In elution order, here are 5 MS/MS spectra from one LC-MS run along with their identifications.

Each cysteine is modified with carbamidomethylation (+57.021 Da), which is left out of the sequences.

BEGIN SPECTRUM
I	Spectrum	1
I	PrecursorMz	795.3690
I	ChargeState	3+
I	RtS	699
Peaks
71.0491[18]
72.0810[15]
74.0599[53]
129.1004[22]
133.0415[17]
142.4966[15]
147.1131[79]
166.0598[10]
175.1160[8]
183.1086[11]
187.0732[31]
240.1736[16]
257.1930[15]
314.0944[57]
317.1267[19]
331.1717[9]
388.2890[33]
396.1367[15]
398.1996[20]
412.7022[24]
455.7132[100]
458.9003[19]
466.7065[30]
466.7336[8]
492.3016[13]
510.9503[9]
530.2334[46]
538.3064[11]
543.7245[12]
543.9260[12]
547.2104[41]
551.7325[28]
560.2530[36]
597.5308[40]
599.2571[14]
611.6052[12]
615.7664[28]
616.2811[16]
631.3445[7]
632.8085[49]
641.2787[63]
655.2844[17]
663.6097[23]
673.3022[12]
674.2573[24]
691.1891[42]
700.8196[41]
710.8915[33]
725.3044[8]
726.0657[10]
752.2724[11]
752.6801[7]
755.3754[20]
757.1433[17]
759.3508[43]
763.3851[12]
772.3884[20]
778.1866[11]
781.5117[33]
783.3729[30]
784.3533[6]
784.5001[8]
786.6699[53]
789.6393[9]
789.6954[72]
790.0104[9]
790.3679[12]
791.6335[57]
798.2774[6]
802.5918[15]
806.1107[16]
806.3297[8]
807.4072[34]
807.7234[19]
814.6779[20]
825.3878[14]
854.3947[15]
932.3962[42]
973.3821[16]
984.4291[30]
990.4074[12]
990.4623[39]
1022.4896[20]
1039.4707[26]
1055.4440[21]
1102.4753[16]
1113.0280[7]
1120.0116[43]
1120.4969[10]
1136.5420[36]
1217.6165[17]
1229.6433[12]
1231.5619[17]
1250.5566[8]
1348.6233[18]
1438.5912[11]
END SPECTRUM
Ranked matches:
1. CLRGEGVCSTQNSQQCMLKK	almost certain, 99%
Backbone bonds with an ion: 12 of 19; Organism: Equus caballus; Residues the ladder does not order: C1-E5, S9-T10, Q15-M17
Peak identities: 72.0810 -> immonium V | 74.0599 -> y1²⁺ | 129.1004 -> y1-H2O | 133.0415 -> a1 | 147.1131 -> y1 | 317.1267 -> int. GVC | 388.2890 -> y3 | 466.7065 -> b8²⁺ | 551.7325 -> b10-H2O²⁺ | 599.2571 -> b5-NH3 | 615.7664 -> b11-H2O²⁺ | 616.2811 -> b5 | 632.8085 -> y10²⁺ | 655.2844 -> b6-H2O | 673.3022 -> b6 | 725.3044 -> b13²⁺ | 772.3884 -> b7 | 789.6954 -> precursor-NH3³⁺ | 807.4072 -> y6 | 932.3962 -> b8 | 990.4074 -> b17-NH3²⁺ | 1022.4896 -> y8 | 1055.4440 -> b18²⁺ | 1102.4753 -> b10-H2O | 1120.4969 -> b10 | 1136.5420 -> y9 | 1348.6233 -> y11-NH3

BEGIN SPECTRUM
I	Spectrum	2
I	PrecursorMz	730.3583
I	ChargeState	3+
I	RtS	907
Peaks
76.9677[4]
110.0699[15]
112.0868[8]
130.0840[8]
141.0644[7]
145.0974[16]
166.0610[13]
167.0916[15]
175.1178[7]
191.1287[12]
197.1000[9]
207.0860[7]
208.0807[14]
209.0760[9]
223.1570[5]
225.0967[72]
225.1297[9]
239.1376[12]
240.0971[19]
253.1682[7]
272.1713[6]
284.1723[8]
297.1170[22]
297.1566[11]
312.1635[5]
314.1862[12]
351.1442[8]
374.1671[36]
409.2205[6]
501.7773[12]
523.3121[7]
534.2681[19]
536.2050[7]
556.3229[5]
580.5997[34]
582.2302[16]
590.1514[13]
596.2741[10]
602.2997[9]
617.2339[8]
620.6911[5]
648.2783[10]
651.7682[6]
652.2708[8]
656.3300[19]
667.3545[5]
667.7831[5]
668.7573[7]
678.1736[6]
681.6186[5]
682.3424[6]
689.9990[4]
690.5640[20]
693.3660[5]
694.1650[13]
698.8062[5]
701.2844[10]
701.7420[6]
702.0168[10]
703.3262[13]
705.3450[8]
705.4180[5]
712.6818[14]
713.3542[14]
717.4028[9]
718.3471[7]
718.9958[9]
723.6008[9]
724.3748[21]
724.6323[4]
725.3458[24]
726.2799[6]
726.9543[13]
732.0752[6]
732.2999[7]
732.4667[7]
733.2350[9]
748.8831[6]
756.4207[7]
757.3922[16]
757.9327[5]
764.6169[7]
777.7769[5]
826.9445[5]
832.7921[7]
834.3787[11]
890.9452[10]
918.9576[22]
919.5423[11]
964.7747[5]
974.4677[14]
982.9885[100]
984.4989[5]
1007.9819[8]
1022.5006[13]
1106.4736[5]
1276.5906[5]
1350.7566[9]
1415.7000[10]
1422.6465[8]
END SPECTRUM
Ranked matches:
1. SHQGEHERPEFVAYPHLR	highly likely, 90%
Backbone bonds with an ion: 7 of 17; Organism: Equus caballus; Residues the ladder does not order: S1-H2, G4-H6, E7-E10, F11-V12, A13-Y14, P15-L17
Peak identities: 110.0699 -> immonium H | 112.0868 -> immonium R-NH3 | 175.1178 -> y1 | 197.1000 -> a2 | 207.0860 -> b2-H2O | 225.0967 -> b2 | 374.1671 -> int. PEF | 501.7773 -> y8²⁺ | 748.8831 -> y12-NH3²⁺ | 756.4207 -> y6 | 757.3922 -> y12²⁺ | 834.3787 -> b14²⁺ | 918.9576 -> y15²⁺ | 974.4677 -> y16-NH3²⁺ | 982.9885 -> y16²⁺ | 1007.9819 -> b17²⁺

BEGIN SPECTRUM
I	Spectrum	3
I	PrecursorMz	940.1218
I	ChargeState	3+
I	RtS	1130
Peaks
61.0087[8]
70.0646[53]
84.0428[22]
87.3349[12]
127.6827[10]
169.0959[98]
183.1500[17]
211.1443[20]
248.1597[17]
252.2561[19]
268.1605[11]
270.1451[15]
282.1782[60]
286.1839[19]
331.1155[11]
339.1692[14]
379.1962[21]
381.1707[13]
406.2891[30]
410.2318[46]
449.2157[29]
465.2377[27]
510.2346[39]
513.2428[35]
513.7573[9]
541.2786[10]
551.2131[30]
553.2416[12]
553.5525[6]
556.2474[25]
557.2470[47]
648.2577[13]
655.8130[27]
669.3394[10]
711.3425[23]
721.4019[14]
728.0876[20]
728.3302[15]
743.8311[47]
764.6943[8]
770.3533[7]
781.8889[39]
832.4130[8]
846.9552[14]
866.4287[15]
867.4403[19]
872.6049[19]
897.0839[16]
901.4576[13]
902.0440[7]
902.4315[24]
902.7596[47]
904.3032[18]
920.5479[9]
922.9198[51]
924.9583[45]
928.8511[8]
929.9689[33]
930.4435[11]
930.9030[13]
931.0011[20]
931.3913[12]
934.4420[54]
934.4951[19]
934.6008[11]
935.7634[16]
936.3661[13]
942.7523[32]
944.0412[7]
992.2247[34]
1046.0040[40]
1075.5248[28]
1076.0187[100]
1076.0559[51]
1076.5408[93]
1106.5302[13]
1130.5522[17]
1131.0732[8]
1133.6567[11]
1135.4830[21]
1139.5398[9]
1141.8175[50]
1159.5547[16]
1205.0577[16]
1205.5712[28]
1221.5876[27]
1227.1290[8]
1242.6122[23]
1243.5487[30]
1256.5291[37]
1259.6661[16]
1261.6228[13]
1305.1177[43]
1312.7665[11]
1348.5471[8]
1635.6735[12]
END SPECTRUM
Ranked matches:
1. IPAQMQPTASMTNTSPQTRPVAMMTK	highly likely, 90%
Backbone bonds with an ion: 11 of 25; Residues the ladder does not order: P7-T8, A9-S15, P16-A22, T25-K26
Peak identities: 70.0646 -> immonium P | 84.0428 -> immonium Q-NH3 | 183.1500 -> a2 | 211.1443 -> b2 | 248.1597 -> y2 | 270.1451 -> int. PTA | 282.1782 -> b3 | 379.1962 -> y3 | 410.2318 -> b4 | 510.2346 -> y4 | 541.2786 -> b5 | 669.3394 -> b6 | 867.4403 -> b8 | 902.4315 -> y25³⁺ | 902.7596 -> y25³⁺ iso1 | 934.4420 -> precursor-NH3³⁺ | 1075.5248 -> y20²⁺ | 1130.5522 -> y21-H2O²⁺ | 1139.5398 -> y21²⁺ | 1205.0577 -> y22²⁺ | 1242.6122 -> y11-NH3 | 1259.6661 -> y11

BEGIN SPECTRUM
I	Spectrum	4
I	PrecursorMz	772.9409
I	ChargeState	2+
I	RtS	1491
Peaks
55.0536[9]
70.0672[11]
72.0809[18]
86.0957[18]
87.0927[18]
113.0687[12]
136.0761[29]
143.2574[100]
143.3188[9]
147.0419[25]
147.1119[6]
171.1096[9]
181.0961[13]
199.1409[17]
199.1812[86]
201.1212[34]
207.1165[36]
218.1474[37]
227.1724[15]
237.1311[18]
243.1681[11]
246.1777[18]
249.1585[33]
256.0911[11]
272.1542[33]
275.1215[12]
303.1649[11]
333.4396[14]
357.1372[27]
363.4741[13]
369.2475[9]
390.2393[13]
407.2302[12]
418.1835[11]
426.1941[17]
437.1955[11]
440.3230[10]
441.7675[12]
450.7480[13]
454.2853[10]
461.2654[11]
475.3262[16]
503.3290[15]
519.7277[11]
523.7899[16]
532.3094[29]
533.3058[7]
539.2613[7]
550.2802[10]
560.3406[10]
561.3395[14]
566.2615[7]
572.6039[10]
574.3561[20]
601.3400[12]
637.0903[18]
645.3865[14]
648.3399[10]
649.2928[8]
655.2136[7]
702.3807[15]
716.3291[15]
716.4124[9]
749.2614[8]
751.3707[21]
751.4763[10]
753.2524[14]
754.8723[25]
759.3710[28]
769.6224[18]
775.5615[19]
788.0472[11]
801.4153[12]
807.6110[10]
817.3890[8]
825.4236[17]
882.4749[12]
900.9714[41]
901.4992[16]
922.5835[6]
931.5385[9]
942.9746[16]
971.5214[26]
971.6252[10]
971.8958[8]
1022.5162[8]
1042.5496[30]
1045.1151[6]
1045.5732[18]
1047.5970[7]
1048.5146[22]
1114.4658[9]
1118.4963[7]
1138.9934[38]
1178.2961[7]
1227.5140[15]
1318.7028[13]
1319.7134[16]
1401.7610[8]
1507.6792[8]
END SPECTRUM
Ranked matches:
1. IIYIAAVEAFHVAK	almost certain, 99%
Backbone bonds with an ion: 10 of 13; Organism: Equus caballus; Residues the ladder does not order: E8-A9, F10-V12
Peak identities: 72.0809 -> immonium V | 86.0957 -> immonium L/I | 136.0761 -> immonium Y | 147.1119 -> y1 | 199.1812 -> a2 | 201.1212 -> y2-NH3 | 218.1474 -> y2 | 227.1724 -> b2 | 390.2393 -> b3 | 450.7480 -> y8²⁺ | 475.3262 -> a4 | 503.3290 -> b4 | 574.3561 -> b5 | 601.3400 -> y5 | 645.3865 -> b6 | 716.4124 -> y13²⁺ | 801.4153 -> y7 | 882.4749 -> y8-H2O | 971.5214 -> y9 | 1042.5496 -> y10 | 1318.7028 -> y12 | 1319.7134 -> y12 iso1

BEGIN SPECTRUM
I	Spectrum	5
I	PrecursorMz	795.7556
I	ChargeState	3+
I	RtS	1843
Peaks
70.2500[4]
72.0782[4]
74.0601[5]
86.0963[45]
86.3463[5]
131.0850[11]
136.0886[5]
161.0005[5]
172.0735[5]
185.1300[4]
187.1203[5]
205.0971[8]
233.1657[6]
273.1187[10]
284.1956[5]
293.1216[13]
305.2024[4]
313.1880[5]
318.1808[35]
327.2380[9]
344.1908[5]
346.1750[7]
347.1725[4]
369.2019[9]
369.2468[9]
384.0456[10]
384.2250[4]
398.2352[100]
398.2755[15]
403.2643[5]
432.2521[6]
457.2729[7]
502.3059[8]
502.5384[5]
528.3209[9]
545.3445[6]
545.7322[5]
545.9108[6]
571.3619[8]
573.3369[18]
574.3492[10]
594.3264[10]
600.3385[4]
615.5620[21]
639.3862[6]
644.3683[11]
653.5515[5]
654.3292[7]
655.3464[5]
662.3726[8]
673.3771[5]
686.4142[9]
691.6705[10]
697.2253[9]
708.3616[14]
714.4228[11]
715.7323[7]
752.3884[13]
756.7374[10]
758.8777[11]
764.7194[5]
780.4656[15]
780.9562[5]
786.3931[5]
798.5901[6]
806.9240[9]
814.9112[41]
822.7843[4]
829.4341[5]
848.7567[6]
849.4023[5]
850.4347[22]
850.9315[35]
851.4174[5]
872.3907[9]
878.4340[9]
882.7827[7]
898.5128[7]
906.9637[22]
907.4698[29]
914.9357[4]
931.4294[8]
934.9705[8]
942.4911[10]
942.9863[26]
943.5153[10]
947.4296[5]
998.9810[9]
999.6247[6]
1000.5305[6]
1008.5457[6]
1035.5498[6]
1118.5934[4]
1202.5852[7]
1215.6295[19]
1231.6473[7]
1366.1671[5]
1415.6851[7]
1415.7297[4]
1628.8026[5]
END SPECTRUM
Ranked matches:
1. FGLALAIAGGVVNSALYNVDAGHR	almost certain, 99%
Backbone bonds with an ion: 12 of 23; Organism: Equus caballus; Residues the ladder does not order: F1-G2, A4-L5, G10-V11, V12-N13, S14-L16, Y17-N18, V19-A21, G22-R24
Peak identities: 72.0782 -> immonium V | 86.0963 -> immonium L/I | 205.0971 -> b2 | 273.1187 -> int. NSA | 313.1880 -> int. VVN | 318.1808 -> b3 | 369.2019 -> y3 | 369.2468 -> int. LALA | 502.3059 -> b5 | 545.3445 -> a6 | 573.3369 -> b6 | 654.3292 -> y6 | 686.4142 -> b7 | 708.3616 -> y13²⁺ | 786.3931 -> y15²⁺ | 814.9112 -> y16²⁺ | 850.4347 -> y17²⁺ | 850.9315 -> y17²⁺ iso1 | 906.9637 -> y18²⁺ | 907.4698 -> y18²⁺ iso1 | 931.4294 -> y8 | 942.4911 -> y19²⁺ | 1202.5852 -> y11 | 1415.6851 -> y13 | 1628.8026 -> y16

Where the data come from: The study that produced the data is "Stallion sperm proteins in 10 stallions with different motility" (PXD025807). The analysed material came from Equus caballus. Sample details: material: spermatozoa; method: reversed-phase UHPLC, positive ESI, Q-TOF, auto MS/MS, label-free. Proteins were cut into peptides with trypsin. For these spectra the fragmentation method was CID.